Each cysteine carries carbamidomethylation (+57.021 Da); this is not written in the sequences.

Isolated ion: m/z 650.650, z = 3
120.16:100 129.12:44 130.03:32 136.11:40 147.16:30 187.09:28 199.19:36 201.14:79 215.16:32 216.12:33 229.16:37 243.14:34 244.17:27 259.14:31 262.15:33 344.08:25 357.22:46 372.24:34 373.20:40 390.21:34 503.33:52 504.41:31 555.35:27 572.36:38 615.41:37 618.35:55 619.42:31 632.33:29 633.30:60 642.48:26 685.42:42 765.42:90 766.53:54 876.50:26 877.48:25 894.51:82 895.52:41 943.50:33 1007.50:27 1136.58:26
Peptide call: DLQSQIEEIEFDLQDK
Reliability: 99%
Not ruled out: nothing close
Elemental formula: C84H132N20O33
Cleavages seen: 13 of 15
Source protein: Uncharacterized protein (A0A913YMP8)
Organism: Exaiptasia diaphana
Neutral mass: 1948.928 Da
Fragment ions: y(1) = 147.16; y(2) = 262.15; y(3) = 390.21; y(4) = 503.33; y(5) = 618.35; y(6) = 765.42; y(7) = 894.51; y(8) = 1007.50; y(9) = 1136.58; y(10)(2+) = 633.30; b(2) = 229.16; b(3) = 357.22; b(5) = 572.36; b(6) = 685.42; b(8) = 943.50; y(1)-H2O = 129.12; y(7)-H2O = 876.50; b(5)-NH3 = 555.35; a(2) = 201.14; immonium F = 120.16; y(6) M+1 = 766.53; y(7) M+1 = 895.52

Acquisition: Species sampled: Exaiptasia diaphana. Experimental condition: material: host tissue fraction (symbionts removed). Peptides were produced with trypsin as the protease. The instrument was Orbitrap Fusion Lumos, and the fragmentation method was HCD. Fragment m/z values are accurate only to about 0.5.